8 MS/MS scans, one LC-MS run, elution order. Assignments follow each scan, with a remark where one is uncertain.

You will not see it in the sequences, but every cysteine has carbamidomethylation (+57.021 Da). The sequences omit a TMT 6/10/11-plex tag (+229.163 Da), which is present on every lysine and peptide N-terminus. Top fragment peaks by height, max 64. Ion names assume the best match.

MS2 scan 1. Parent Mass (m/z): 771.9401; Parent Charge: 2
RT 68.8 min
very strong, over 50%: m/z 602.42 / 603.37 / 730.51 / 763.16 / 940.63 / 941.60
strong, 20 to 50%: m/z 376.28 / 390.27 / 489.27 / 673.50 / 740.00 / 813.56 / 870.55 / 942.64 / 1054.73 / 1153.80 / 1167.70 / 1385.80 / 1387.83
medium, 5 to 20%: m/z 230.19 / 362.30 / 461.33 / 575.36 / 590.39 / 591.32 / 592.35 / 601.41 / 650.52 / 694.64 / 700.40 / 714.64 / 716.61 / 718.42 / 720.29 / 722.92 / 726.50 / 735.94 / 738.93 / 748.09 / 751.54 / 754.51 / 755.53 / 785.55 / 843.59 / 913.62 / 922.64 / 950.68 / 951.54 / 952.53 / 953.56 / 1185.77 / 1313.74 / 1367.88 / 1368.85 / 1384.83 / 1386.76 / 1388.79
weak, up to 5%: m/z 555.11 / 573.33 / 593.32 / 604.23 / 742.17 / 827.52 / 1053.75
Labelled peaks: 362.30 a1 | 376.28 y1 | 390.27 b1 | 461.33 a2 | 489.27 b2 | 575.36 a3 | 602.42 y3 | 673.50 y4 | 700.40 b4 | 730.51 y5 | 763.16 precursor-H2O++ | 785.55 a5 | 813.56 b5 | 843.59 y6 | 870.55 b6 | 913.62 a7 | 922.64 y7-H2O | 940.63 y7 | 1054.73 y8 | 1153.80 y9 | 1167.70 b9
Rank 1: CVNPLGAPEK
Est. probability: 0.99
Alternatives: none in contention
PTMs: only the fixed ones | Error: +1.0 ppm

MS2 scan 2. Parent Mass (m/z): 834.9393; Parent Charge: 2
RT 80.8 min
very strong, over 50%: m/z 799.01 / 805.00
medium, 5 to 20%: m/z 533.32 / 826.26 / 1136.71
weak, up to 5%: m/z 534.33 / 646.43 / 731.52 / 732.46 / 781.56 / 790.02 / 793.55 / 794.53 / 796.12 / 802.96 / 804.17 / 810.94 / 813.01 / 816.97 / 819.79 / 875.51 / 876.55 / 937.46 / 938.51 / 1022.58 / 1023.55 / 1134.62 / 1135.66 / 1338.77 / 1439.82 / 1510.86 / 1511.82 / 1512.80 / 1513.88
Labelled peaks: none made
Rank 1: no confident match

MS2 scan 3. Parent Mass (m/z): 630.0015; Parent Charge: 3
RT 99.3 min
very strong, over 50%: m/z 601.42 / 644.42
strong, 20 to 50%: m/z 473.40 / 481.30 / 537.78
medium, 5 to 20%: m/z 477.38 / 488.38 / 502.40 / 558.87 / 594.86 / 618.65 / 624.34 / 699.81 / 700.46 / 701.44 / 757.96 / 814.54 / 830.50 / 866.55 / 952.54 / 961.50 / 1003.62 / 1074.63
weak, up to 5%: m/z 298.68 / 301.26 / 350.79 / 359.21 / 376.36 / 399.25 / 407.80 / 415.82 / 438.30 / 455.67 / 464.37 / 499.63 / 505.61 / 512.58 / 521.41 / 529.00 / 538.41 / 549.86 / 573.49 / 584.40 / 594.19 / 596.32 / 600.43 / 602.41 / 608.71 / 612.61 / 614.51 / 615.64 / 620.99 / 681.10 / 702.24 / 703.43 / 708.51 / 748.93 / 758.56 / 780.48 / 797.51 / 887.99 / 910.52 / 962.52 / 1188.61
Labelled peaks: 350.79 y4++ | 359.21 b1 | 376.36 y1 | 407.80 y5++ | 464.37 y6++ | 473.40 y2 | 481.30 b6++ | 537.78 b7++ | 584.40 y3-NH3 | 594.86 b8++ | 601.42 y3 | 602.41 y3 isotope | 644.42 b9++ | 700.46 y4 | 708.51 b10++ | 797.51 y5-NH3 | 814.54 y5 | 830.50 b5 | 961.50 b6 | 962.52 b6 isotope | 1074.63 b7 | 1188.61 b8
Rank 1: EVDEQMLNVQN(-nh3)K
Est. probability: 0.70
Alternatives: none of these [0.30]

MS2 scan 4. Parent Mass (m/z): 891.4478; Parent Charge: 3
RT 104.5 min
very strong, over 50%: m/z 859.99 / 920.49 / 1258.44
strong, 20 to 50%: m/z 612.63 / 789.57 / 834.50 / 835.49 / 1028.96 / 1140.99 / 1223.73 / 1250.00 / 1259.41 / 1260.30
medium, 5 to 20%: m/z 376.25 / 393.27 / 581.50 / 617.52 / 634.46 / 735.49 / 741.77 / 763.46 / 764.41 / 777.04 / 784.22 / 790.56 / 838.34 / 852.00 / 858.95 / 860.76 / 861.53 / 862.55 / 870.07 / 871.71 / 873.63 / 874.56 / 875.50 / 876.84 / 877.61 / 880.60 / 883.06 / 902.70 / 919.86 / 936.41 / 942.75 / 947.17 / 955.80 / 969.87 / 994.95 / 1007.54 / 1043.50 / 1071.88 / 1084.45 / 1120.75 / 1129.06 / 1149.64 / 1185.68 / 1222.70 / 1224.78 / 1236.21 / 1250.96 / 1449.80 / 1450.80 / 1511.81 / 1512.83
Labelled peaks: 393.27 b1 | 581.50 b7++ | 617.52 y11-H2O++ or b3-NH3 | 634.46 b3 | 735.49 y6 | 763.46 b4 | 764.41 b4 isotope | 789.57 b11-H2O++ | 834.50 y7 | 835.49 y7 isotope | 874.56 b5-NH3 | 875.50 b5-NH3 isotope | 919.86 b13++ | 955.80 y16++ | 969.87 b14++ | 1043.50 b15++ | 1071.88 b16++ | 1084.45 y18++ | 1129.06 b17++ | 1140.99 y19++ | 1185.68 b18++ | 1250.00 b19++ | 1258.44 b8 | 1259.41 b8 isotope | 1511.81 y13 | 1512.83 y13 isotope
Rank 1: YLQEQNRPYSSQDVFGN(deam)LQR
Est. probability: 0.80
Alternatives: none of these [0.20]

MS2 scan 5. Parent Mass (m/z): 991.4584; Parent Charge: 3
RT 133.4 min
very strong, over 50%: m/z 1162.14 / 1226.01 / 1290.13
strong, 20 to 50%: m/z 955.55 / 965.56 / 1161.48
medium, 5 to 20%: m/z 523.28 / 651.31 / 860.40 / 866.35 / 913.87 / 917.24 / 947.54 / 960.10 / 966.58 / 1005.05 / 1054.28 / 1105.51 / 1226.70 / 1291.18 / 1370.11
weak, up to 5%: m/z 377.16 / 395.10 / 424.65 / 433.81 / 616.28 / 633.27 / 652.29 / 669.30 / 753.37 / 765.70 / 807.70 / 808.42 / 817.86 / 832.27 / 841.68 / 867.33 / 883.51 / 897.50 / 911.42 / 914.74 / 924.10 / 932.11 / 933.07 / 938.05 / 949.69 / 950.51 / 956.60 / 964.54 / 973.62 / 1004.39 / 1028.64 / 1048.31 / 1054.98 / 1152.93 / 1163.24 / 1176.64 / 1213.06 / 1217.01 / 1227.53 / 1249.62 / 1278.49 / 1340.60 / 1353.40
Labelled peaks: 395.10 y3 | 523.28 y4 | 633.27 y5-H2O | 651.31 y5 | 753.37 b5 | 866.35 b6 | 867.33 b6 isotope | 911.42 y7 | 955.55 y16++ | 965.56 b7 | 966.58 b7 isotope | 1004.39 y17++ | 1048.31 y8 | 1054.28 y18++ | 1161.48 b19++ or y20++ | 1176.64 y9 | 1226.01 b20++ | 1370.11 b22++
Rank 1: YDGSTIVPGEQGAEYQHFIQQCTD
Est. probability: 0.99
Alternatives: none in contention
PTMs: only the fixed ones | Error: +1.2 ppm

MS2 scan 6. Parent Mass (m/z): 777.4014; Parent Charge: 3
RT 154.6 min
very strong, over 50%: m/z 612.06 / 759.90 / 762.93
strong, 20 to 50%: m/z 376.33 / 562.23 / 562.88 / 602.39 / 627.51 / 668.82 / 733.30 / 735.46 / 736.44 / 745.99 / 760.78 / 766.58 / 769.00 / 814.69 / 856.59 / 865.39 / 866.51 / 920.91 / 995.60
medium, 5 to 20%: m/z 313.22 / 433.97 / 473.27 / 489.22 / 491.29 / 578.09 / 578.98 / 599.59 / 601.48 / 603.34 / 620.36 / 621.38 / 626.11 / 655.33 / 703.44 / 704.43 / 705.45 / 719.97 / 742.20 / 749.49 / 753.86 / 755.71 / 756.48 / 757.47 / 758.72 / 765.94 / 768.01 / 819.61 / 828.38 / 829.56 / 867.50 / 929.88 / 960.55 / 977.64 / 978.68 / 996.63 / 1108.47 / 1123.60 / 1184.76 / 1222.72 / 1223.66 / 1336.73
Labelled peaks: none made
Rank 1: unidentified

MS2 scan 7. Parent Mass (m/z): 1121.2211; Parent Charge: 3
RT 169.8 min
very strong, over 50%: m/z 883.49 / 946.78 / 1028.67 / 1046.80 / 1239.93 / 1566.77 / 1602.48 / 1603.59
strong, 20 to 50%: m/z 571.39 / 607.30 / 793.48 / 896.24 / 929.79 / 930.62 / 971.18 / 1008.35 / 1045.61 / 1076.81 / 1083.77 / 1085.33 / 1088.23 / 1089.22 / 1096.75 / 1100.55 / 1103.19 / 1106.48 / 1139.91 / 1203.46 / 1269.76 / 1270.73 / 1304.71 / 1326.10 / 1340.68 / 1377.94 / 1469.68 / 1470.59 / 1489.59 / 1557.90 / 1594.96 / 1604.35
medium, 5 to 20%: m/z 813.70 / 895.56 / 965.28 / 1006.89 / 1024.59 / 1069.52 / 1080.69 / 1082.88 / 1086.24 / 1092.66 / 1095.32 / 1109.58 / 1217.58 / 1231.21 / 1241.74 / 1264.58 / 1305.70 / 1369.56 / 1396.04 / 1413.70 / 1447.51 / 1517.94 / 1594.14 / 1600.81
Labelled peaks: 571.39 b3 | 607.30 y3 | 793.48 y4 | 883.49 y20+++ | 1028.67 b8 | 1304.71 y8 | 1305.70 y8 isotope | 1413.70 b23++ | 1600.81 b13
Rank 1: LVESGVDVNSQNEVN(deam)GWTCLHWACK
Est. probability: 0.35
Alternatives: LVESGVDVNSQNEVNGWTCLHWACK picked at isotope +1 [0.30]; LVESGVDVN(deam)SQNEVNGWTCLHWACK [0.05]; none of these [0.30]

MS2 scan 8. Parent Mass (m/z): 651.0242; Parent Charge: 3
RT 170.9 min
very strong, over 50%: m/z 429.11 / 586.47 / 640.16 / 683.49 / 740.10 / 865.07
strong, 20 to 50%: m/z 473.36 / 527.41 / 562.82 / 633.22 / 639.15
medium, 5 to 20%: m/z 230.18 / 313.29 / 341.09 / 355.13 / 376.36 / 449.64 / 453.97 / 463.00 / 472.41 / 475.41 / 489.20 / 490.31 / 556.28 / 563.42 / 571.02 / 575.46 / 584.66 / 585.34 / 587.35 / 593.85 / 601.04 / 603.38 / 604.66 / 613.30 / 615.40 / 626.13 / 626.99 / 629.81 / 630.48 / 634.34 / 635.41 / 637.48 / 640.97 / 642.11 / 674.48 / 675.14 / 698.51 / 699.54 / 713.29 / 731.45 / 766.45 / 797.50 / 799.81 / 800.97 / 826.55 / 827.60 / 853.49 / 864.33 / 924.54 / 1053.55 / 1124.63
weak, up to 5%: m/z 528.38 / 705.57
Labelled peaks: 376.36 y1 | 453.97 b6-H2O++ | 463.00 b6++ | 472.41 b2-H2O | 473.36 y2 | 490.31 b2 | 527.41 b7++ | 562.82 b8++ | 586.47 y3 | 587.35 y3 isotope | 626.99 b9++ | 637.48 b3 | 674.48 b10-H2O++ | 683.49 b10++ | 699.54 y4 | 740.10 b11++ | 766.45 b4 | 827.60 y5 | 853.49 b5 | 924.54 b6 | 1053.55 b7 | 1124.63 b8
Rank 1: YPFESAEAQLLN(-nh3)K
Est. probability: 0.75
Alternatives: none of these [0.25]

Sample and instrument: The sample was taken from Homo sapiens. Sample details: run type: fraction series; strain: Jurkat; material: cells; health: T-cell acute lymphoblastic leukemia cell line; time: 4 hours; tmt channels: vehicle (DMSO) x3, ALV1 1 µM, ALV2 1 µM; fraction: 15. Peptides were generated by digestion with trypsin. Fragmentation was carried out by CID, with Orbitrap Fusion Lumos as the instrument. The fragment scans are low resolution (about ±0.5 m/z).